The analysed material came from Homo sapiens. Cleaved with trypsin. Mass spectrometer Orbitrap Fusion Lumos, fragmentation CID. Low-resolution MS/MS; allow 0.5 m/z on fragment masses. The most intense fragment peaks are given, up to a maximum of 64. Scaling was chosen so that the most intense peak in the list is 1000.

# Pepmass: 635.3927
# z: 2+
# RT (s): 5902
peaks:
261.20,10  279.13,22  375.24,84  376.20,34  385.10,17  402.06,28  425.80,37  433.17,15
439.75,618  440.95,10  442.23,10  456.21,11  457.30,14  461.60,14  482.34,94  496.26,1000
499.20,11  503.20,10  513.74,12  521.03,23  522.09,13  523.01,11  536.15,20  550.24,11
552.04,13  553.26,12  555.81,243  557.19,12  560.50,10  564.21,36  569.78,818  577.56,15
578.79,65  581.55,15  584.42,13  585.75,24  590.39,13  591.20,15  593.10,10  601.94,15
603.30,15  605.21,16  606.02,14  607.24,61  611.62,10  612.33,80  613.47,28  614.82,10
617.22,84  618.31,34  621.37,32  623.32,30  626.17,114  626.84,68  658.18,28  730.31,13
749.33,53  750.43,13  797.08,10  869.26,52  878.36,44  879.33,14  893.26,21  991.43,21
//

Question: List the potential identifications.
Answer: [TMT6plex]-LVGIHELFL
Match confidence: 99%
Could also be: none

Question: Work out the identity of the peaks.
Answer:
279.13	y2
375.24	b5++ or y3-NH3
439.75	b6++
496.26	b7++
521.03	y4
569.78	b8++
612.33	b4
613.47	b4 isotope
626.17	precursor-H2O++
658.18	y5
749.33	b5
750.43	b5 isotope
878.36	b6
879.33	b6 isotope
991.43	b7

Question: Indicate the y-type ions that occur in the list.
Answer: y2, y4 and y5.

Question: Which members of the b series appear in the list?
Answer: b4, b5, b6, b7 and b8.

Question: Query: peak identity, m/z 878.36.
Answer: m/z: 878.36 | Ion: b6 | Description: the first 6 residues (LVGIHE), charge 1+

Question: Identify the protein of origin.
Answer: Protein SDA1 homolog (SDAD1, Q9NVU7), residues 324 to 332.